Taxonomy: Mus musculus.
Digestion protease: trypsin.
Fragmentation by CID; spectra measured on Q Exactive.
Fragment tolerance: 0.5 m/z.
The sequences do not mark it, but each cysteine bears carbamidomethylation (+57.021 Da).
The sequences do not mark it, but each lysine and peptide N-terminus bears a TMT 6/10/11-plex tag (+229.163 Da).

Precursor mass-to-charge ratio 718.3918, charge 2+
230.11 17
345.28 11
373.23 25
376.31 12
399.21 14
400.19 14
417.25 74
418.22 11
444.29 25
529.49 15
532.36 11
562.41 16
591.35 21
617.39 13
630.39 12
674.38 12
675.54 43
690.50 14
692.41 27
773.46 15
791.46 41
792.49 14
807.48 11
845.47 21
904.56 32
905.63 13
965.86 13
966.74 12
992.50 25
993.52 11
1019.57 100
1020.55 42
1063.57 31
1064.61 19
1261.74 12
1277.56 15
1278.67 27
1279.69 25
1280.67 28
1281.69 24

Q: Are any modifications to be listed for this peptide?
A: Yes (methylation on E1).

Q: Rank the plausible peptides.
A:
1. E[+14.0157]AFTVIDQNR, probability 90%

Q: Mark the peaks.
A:
m/z 345.28: a1
m/z 373.23: b1
m/z 399.21: y3-18
m/z 417.25: y3
m/z 418.22: y3 M+1
m/z 444.29: b2
m/z 532.36: y4 or y9(2+)
m/z 591.35: b3
m/z 674.38: b4-18
m/z 692.41: b4
m/z 773.46: b5-18
m/z 791.46: b5
m/z 792.49: b5 M+1
m/z 845.47: y7
m/z 904.56: b6
m/z 905.63: b6 M+1
m/z 992.50: y8
m/z 993.52: y8 M+1
m/z 1019.57: b7
m/z 1020.55: b7 M+1
m/z 1063.57: y9
m/z 1064.61: y9 M+1
m/z 1261.74: b9

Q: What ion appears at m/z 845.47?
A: m/z 845.47, ion y7, the last 7 residues (TVIDQNR), charge 1+.